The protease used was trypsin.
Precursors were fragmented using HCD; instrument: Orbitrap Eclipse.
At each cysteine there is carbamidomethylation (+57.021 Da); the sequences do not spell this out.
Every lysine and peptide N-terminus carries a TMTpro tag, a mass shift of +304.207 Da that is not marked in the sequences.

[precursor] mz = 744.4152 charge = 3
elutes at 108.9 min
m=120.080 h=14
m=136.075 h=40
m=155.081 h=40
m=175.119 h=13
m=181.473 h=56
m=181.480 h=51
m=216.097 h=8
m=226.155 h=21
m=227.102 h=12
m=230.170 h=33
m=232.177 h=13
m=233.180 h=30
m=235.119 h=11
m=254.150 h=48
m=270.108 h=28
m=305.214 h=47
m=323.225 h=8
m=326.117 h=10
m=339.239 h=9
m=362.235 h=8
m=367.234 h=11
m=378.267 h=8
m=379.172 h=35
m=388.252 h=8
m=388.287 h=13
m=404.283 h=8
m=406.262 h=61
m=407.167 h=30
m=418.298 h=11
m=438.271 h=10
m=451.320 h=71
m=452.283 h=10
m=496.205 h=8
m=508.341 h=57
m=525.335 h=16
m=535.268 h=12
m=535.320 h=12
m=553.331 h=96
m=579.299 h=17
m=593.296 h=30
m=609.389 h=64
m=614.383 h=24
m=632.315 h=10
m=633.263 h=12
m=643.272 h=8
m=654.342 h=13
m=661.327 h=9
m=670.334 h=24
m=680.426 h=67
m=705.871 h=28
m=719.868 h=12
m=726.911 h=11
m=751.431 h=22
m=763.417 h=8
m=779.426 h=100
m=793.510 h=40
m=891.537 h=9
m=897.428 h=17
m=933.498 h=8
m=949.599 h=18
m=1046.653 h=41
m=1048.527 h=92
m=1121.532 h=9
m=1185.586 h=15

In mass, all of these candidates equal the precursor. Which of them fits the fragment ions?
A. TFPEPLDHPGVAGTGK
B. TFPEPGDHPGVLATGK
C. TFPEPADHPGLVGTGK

B: TFPEPGDHPGVLATGK. The b and y ions that match come to 7 for A, 17 for B and 7 for C.

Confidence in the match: 0.99
What each peak is:
| m/z | ion |
|---|---|
| 120.08 | Imm-F |
| 155.08 | internal PG |
| 227.10 | internal PE |
| 235.12 | internal HP |
| 254.15 | internal PGV |
| 270.11 | internal PGD |
| 305.21 | cleaved tag |
| 367.23 | internal PGVL |
| 378.27 | a_1 |
| 388.25 | y_5-H2O 2+ |
| 406.26 | b_1 |
| 407.17 | internal PGDH |
| 438.27 | internal PGVLA |
| 451.32 | y_1 |
| 496.21 | internal PEPGD |
| 508.34 | y_2 |
| 525.34 | a_2 |
| 535.32 | b_2-H2O |
| 553.33 | b_2 |
| 593.30 | b_8 2+ |
| 609.39 | y_3 |
| 633.26 | internal PEPGDH |
| 661.33 | b_10-H2O 2+ |
| 670.33 | b_10 2+ |
| 680.43 | y_4 |
| 719.87 | b_11 2+ |
| 726.91 | y_12 2+ |
| 751.43 | a_4 |
| 779.43 | b_4 |
| 793.51 | y_5 |
| 933.50 | b_6 |
| 949.60 | y_7 |
| 1046.65 | y_8 |
| 1048.53 | b_7 |
| 1185.59 | b_8 |